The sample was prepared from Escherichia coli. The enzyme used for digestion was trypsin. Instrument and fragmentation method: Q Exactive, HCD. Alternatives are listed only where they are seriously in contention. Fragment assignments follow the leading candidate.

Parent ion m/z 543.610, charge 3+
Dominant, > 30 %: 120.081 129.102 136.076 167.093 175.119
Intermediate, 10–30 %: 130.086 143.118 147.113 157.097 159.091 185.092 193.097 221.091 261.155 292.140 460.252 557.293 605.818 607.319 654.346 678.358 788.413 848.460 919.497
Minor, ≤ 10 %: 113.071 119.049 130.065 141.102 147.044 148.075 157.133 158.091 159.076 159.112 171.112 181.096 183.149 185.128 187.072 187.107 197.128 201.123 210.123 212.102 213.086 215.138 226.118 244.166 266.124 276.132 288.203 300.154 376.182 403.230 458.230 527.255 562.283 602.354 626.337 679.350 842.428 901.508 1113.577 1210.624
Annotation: imm. F at 120.08, imm. Y at 136.08, internal GL-CO at 143.12, internal LA-CO at 157.13, y1-NH3+ at 158.09, internal GT at 159.08, internal GL at 171.11, y1+ at 175.12, internal LA at 185.13, a2+ at 193.10, b2+ at 221.09, internal H(cam)A at 266.12, internal AFG at 276.13, internal PH(cam) at 292.14, y3+ at 403.23, y4+ at 460.25, y10++ at 557.29, y11++ at 605.82, y5+ at 607.32, y12++ at 654.35, y6+ at 678.36, y8+ at 848.46, y9+ at 919.50, y10+ at 1113.58, y11+ at 1210.62
Candidate sequences:
1) YGTPPH(cam)AGLAFGLDR (confidence 90%)
Chemical formula: C74H109N21O21; Explained intensity: 60%; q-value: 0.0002; Precursor neutral mass: 1627.808 Da; Stretches of unproven order: Y1-G2, G8-L9, L13-D14